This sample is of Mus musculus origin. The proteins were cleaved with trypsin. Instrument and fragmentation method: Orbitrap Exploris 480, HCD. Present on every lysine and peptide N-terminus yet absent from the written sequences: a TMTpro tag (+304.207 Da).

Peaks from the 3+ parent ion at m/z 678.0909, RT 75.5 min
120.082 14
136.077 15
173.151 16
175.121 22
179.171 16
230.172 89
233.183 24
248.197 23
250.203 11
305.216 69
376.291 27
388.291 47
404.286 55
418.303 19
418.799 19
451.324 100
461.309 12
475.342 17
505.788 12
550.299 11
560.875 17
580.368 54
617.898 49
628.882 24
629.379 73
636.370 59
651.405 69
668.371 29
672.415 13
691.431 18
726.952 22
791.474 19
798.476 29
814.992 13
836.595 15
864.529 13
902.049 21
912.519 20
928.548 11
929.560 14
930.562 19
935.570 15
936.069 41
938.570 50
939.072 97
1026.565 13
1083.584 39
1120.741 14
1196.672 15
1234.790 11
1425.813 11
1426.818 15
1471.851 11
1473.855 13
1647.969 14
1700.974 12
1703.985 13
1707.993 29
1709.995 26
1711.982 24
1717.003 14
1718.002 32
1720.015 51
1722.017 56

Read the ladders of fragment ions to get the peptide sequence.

From precursor m/z 678.0909 and charge 3+, the neutral mass comes to 2031.251 Da.

In the y series, reading runs from the C-terminus and begins at water plus a proton (19.018):
y1 451.324: +432.306 = K(+304.21)
y2 580.368: +129.044 = E
y3 651.405: +71.037 = A
y4 798.476: +147.071 = F
y5 912.519: +114.043 = N
y6 1026.565: +114.046 = N
y7 1083.584: +57.019 = G
y8 1196.672: +113.088 = L/I
MH+ exceeds the last y ion by 835.59, corresponding to a gap that may be K(+304.21) + V, after taking off the terminal +304.21 (this step gives no order)

The b-ion series, read from the N-terminus, with a start of 1.007 (one proton):
b1 404.286: +403.279 = V with the terminal +304.21
b2 836.595: +432.309 = K(+304.21)
b(n) 1120.741: +284.146 = a gap that may be F + H, or Q + R (this step gives no order)
b(n) 1234.790: +114.049 = N

The spectrum matches VKLGNNFAEK, whose calculated mass is 2031.230 Da. The masses do not tell L from I, so that choice is not read from the ladders.

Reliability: firm, 99%
Assignments:
- 120.082: Imm-F
- 305.216: cleaved tag
- 376.291: a1
- 404.286: b1
- 418.799: b2++
- 451.324: y1
- 475.342: b3++
- 560.875: b5++
- 580.368: y2
- 617.898: b6++
- 651.405: y3
- 672.415: parent-NH3+++
- 691.431: b7++
- 726.952: b8++
- 791.474: b9++
- 798.476: y4
- 814.992: y9++
- 836.595: b2
- 912.519: y5
- 1026.565: y6
- 1083.584: y7
- 1120.741: b5
- 1196.672: y8
- 1234.790: b6